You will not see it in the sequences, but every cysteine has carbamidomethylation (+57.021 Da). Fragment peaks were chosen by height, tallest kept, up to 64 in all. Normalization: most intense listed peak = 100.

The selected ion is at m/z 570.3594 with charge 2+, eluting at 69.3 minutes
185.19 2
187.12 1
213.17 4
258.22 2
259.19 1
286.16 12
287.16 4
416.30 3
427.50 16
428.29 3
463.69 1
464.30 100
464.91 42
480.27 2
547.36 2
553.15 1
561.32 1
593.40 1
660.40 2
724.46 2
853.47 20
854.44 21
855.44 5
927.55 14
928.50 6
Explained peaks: y4 = 416.30, y5 +M = 547.36, y9 = 927.55, y9(2+) = 464.30, b2 +IV = 213.17, b6 = 593.40, b7 +M = 724.46, a2 = 185.19, y9 isotope = 928.50
Ranked matches: {"IVPGLLMGALR": "90%"}
PTMs: none
Chemical formula: C52H94N14O12S
Calculated mass: 1138.6896 Da
Mass error: +12.8 ppm
Explained intensity: 50%
Cleavages seen: 3 of 10
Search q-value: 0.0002
Neutral mass: 1138.704 Da
Residues whose order the peaks leave open: I1-V2, P3-L6, G8-R11

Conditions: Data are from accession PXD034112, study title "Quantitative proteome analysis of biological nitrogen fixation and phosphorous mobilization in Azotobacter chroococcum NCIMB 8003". Recorded for this sample: organism: Azotobacter chroococcum; strain: NCIMB 8003; material: cells. Cleaved with trypsin. Acquisition details: instrument Orbitrap Fusion, fragmentation CID. Fragment m/z values are accurate only to about 0.5.